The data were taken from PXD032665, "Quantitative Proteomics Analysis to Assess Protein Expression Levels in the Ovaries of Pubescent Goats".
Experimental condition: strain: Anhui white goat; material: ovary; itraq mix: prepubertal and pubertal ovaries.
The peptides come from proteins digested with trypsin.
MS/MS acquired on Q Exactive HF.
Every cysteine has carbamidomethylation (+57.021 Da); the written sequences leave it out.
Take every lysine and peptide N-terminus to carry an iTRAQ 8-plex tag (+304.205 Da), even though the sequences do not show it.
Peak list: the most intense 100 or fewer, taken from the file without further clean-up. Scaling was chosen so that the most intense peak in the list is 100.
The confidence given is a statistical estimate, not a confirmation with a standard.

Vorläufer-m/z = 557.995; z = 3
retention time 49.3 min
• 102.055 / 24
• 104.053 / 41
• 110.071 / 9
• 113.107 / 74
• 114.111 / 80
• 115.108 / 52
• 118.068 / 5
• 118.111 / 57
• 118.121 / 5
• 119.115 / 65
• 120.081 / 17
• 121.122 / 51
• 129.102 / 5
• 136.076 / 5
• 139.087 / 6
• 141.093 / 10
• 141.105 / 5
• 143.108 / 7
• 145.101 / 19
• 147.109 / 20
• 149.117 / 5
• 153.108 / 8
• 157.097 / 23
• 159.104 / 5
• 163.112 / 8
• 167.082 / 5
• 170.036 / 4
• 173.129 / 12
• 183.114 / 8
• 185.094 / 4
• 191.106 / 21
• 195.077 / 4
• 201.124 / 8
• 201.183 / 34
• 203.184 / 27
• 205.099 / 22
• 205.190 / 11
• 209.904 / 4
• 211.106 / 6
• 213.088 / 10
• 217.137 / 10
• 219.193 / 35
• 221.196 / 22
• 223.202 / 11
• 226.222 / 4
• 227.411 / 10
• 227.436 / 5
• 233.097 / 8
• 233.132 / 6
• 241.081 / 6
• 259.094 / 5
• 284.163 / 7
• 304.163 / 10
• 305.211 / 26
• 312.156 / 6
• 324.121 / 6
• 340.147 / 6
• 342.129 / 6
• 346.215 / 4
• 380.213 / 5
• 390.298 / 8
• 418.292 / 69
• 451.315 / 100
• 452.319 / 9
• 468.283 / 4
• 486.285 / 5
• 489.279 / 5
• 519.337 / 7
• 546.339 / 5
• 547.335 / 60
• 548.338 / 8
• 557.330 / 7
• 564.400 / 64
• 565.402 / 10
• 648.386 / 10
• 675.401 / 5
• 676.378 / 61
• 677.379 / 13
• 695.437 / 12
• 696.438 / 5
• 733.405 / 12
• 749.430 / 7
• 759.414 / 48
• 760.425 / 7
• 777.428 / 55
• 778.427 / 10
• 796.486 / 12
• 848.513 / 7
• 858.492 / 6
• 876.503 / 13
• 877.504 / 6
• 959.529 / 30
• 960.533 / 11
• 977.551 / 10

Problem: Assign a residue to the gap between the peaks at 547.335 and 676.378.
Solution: Between the peaks lies a gap of 129.043, matching glutamate (E), for which the residue mass is 129.043.

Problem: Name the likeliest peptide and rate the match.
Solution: {"LEETVTMLK": "99%"}

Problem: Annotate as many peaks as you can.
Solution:
  102.055 immonium E
  104.053 immonium M
  113.107 reporter ion
  114.111 reporter ion
  115.108 reporter ion
  118.111 reporter ion
  118.121 reporter ion
  119.115 reporter ion
  121.122 reporter ion
  173.129 TV-CO internal
  201.124 TV internal
  305.211 tag ion
  390.298 a(1)
  418.292 b(1)
  451.315 y(1)
  452.319 y(1) isotope
  519.337 a(2)
  547.335 b(2)
  548.338 b(2) isotope
  564.400 y(2)
  565.402 y(2) isotope
  648.386 a(3)
  676.378 b(3)
  677.379 b(3) isotope
  695.437 y(3)
  696.438 y(3) isotope
  749.430 a(4)
  759.414 b(4)-H2O
  777.428 b(4)
  778.427 b(4) isotope
  796.486 y(4)
  858.492 b(5)-H2O
  876.503 b(5)
  877.504 b(5) isotope
  959.529 b(6)-H2O
  960.533 b(6)-H2O isotope
  977.551 b(6)

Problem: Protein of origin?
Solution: Glucoside xylosyltransferase 1 (A0A8C2NNK3), residues 127 to 135 (not unique: other genes encoding it, 4).

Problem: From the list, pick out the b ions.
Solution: b1, b2, b3, b4, b5 and b6.